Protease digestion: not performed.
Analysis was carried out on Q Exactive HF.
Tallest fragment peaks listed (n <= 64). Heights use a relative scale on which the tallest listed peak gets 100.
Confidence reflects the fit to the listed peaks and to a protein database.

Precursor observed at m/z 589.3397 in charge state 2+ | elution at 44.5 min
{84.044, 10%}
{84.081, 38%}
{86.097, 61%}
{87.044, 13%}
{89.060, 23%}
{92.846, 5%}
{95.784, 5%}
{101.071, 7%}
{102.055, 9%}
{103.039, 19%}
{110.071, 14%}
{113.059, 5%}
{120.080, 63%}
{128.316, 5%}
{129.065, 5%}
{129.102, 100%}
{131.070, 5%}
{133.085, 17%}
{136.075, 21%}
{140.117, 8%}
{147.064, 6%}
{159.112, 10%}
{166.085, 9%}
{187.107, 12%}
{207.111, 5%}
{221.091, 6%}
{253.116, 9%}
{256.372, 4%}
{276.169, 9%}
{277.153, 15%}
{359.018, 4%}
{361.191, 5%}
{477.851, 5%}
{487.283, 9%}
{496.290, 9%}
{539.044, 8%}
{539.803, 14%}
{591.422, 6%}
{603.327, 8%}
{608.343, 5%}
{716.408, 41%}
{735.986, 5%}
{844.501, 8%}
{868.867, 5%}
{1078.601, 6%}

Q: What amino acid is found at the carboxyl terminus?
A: Tryptophan [W].

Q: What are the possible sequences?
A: VSFKLLERW
Estimated probability: 99%

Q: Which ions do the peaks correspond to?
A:
imm(F)	120.080
imm(L/I)	86.097
y5	716.408
imm(K-NH3)	84.081
y8^2	539.803
b2	187.107
imm(E-H2O)	84.044
a2	159.112
imm(E)	102.055
y7^2	496.290
y7-H2O^2	487.283
y4	603.327
y6	844.501
y8	1078.601
y2	361.191

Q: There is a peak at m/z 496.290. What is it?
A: The peak at m/z 496.290 belongs to y7^2, i.e. the last 7 residues (FKLLERW), charge 2+.